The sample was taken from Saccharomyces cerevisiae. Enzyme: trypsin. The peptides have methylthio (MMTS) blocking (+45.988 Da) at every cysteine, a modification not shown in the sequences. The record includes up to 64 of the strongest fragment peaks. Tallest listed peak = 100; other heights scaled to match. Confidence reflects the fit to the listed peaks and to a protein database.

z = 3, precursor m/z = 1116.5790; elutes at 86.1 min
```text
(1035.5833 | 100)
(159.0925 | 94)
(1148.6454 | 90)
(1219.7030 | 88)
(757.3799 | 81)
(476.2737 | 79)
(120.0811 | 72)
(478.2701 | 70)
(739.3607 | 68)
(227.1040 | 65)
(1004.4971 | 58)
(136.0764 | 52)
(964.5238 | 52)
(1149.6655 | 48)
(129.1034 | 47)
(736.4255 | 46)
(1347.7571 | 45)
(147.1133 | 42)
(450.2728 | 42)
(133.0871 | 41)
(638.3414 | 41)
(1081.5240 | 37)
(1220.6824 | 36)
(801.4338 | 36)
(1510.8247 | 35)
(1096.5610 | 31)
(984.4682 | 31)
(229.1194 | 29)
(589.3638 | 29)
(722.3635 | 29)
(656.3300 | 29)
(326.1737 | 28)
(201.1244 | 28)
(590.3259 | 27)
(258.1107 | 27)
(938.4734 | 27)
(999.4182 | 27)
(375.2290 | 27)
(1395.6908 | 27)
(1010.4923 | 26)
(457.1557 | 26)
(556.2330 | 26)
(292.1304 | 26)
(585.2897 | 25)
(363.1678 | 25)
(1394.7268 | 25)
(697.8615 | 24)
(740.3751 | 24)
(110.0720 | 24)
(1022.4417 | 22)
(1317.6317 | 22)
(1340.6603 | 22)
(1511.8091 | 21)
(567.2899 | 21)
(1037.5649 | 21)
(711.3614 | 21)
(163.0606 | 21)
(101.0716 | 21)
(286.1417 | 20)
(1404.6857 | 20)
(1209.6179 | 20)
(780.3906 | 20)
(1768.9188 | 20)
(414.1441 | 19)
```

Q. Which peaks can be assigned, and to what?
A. 101.0716: imm Q, 120.0811: imm F, 129.1034: y1-H2O, 136.0764: imm Y, 147.1133: y1, 159.0925: imm W, 201.1244: a2, 227.1040: internal-PE, 229.1194: b2, 258.1107: internal-DAA, 286.1417: internal-LGD, 292.1304: internal-YQ, 363.1678: internal-AYQ, 375.2290: y3, 476.2737: y4, 567.2899: b6-H2O, 585.2897: b6, 589.3638: y5, 656.3300: b7, 736.4255: y6, 739.3607: b8-H2O, 757.3799: b8, 1004.4971: y18-NH3++, 1035.5833: y9, 1096.5610: b11, 1148.6454: y10, 1219.7030: y11, 1347.7571: y12, 1394.7268: b14, 1510.8247: y13

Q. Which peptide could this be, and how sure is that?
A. EVLGDAATPEIINAWGEAYQAIADIFITVEK
Conf.: 90%

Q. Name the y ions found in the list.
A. y1, y3, y4, y5, y6, y9, y10, y11, y12 and y13.

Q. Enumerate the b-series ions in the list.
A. b2, b6, b7, b8, b11 and b14.